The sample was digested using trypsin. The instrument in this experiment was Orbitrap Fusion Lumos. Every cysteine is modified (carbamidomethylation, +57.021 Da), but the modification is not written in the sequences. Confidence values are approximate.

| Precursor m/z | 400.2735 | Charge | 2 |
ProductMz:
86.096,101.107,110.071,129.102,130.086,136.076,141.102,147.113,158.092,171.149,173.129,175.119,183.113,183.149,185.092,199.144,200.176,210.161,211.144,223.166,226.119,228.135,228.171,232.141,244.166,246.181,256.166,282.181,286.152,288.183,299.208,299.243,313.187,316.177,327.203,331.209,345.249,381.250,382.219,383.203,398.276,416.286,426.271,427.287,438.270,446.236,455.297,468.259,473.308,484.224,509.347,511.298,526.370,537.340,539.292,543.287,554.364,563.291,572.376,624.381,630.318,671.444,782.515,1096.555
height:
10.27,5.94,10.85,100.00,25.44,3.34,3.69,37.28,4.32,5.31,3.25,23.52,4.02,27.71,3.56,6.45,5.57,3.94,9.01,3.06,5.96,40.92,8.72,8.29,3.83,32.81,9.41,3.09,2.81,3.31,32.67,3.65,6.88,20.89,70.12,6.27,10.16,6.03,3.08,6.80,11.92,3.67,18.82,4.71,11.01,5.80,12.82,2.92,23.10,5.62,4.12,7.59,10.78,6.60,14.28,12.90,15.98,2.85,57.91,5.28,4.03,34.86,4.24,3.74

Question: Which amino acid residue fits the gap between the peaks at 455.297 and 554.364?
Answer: The gap comes to 99.067. The residue that fits is valine (V), residue mass 99.068.

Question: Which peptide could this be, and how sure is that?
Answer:
* KVVGAVVK: 99%

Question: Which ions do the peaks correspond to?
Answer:
m/z 101.107: a1
m/z 129.102: y1-18
m/z 130.086: y1-17
m/z 147.113: y1
m/z 200.176: a2
m/z 210.161: b2-18
m/z 211.144: b2-17
m/z 228.135: int VGA
m/z 228.171: b2
m/z 246.181: y2
m/z 256.166: int VVG
m/z 299.243: a3
m/z 327.203: int VVGA
m/z 345.249: y3
m/z 398.276: y4-18
m/z 416.286: y4
m/z 438.270: b5-17
m/z 455.297: b5
m/z 473.308: y5
m/z 526.370: a6
m/z 537.340: b6-17
m/z 554.364: b6
m/z 572.376: y6
m/z 671.444: y7

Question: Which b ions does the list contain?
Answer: b2, b5 and b6.

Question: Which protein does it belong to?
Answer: LanC-like protein 2 (g.28735, A0A1B6F4E4, Cuerna arida), residues 237 to 244.

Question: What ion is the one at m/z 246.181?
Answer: Ion: y2. m/z: 246.181. Corresponds to the last 2 residues (VK), charge 1+.

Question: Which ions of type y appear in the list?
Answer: y1, y2, y3, y4, y5, y6 and y7.